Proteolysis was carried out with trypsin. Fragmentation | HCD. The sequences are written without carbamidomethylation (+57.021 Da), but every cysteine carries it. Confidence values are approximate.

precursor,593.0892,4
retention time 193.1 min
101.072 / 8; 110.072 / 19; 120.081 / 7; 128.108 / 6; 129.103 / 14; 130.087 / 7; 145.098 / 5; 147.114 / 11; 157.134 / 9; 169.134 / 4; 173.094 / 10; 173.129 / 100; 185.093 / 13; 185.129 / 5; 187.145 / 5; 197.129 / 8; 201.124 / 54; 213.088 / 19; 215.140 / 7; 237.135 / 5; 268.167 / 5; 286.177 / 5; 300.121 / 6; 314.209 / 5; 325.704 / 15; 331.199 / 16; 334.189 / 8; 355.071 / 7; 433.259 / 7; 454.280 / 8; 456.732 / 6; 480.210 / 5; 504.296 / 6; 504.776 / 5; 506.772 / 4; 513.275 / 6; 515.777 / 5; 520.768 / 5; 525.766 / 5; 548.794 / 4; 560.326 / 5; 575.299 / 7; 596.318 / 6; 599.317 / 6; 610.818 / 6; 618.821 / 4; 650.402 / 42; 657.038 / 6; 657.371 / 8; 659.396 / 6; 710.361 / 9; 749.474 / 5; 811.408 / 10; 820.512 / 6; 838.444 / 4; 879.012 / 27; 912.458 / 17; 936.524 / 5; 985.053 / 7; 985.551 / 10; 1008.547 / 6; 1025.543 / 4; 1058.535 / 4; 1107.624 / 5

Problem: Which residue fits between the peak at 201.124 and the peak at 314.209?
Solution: Observed difference: 113.085. Matching residue: leucine or isoleucine (L/I). Residue mass: 113.084.

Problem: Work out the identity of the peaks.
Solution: 147.11 y1, 454.28 y4, 650.40 y6, 325.70 y6 2+, 749.47 y7, 820.51 y8, 879.01 y16 2+, 936.52 y17 2+, 985.05 y18 2+, 657.04 y18 3+, 201.12 b2, 314.21 b3, 129.10 y1-H2O, 130.09 y1-NH3, 173.13 a2, 169.13 int. VP-CO, 185.09 int. SP, 197.13 int. VP, 213.09 int. PD, 237.14 int. VH, 268.17 int. AVP, 300.12 int. SPD, 334.19 int. PVH, 433.26 int. VPVH, 504.30 int. PVHVA, 110.07 imm. H, 657.37 y18 3+ M+1, 985.55 y18 2+ M+1

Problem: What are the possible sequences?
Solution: TVISPDPNLRIDEVAVPVHVAK - very strong

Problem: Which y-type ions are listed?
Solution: y1, y4, y6, y7, y8, y16, y17 and y18.

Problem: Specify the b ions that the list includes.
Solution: b2 and b3.

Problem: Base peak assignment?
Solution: For m/z 173.129, the assignment is a2: the first 2 residues (TV), charge 1+, minus CO.